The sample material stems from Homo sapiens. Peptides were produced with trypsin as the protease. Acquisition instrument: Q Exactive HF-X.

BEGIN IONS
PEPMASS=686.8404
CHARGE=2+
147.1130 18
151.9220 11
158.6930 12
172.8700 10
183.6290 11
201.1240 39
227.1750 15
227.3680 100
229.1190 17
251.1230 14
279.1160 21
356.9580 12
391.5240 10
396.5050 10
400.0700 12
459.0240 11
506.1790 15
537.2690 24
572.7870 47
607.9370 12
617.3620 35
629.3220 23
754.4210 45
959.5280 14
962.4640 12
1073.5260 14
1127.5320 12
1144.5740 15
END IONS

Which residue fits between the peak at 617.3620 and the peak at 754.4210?
The gap amounts to 137.0590; the matching residue is histidine (H) at residue mass 137.0589.

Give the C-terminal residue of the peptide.
K, lysine.

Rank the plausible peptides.
DLAGC(+45.99)IHGLSNVK
Confidence: 99%

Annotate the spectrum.
y11^2 (572.79) | y7 (754.42) | a2 (201.12) | y6 (617.36) | y10^2 (537.27) | y12^2 (629.32) | y1 (147.11) | b2 (229.12) | y11 (1144.57) | b5 (506.18) | y10 (1073.53) | y11-NH3 (1127.53)

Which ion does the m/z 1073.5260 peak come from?
It is y10 at m/z 1073.5260: the last 10 residues (GCIHGLSNVK), charge 1+.